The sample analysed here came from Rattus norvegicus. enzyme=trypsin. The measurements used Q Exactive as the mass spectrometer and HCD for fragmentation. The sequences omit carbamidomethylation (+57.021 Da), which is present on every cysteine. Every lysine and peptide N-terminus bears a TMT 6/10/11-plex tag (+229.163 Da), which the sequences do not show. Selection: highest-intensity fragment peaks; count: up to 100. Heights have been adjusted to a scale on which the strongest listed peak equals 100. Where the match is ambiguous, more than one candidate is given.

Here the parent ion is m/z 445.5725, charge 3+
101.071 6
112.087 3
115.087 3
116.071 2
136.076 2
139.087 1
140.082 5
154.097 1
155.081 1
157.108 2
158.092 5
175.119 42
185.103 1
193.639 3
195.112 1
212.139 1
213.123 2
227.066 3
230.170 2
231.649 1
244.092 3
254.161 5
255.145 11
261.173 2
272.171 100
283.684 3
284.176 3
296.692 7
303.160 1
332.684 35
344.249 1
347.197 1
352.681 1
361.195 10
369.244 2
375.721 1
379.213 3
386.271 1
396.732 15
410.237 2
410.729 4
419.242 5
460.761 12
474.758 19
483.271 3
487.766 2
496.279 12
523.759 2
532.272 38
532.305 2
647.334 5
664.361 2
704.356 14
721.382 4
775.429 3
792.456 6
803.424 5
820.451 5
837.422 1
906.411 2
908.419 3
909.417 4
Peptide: RYDGVQDPR 0.99
Mods: only the fixed ones
Molecular formula: C54[13C]4H92N17[15N]O18
Precursor mass error: +1.1 ppm
Share of listed intensity explained: 75%
Measured neutral mass: 1333.696 Da
Order not fixed by the main ion series: Y2-D3
Interpreted peaks:
272.171,y2
175.119,y1
532.272,b7^2+
332.684,b3^2+
474.758,b6^2+
704.356,b4-17
255.145,y2-17
361.195,b4^2+
101.071,imm. Q
792.456,a5
803.424,b5-17
254.161,y2-18
158.092,y1-17
820.451,b5
647.334,b3-17
410.729,b5^2+
721.382,b4
112.087,imm. R-17
193.639,b1^2+
244.092,internal QD
664.361,b3
157.108,y1-18
230.170,tag ion
532.305,b2-17
523.759,b7-17^2+
136.076,imm. Y
386.271,b1
352.681,b4-17^2+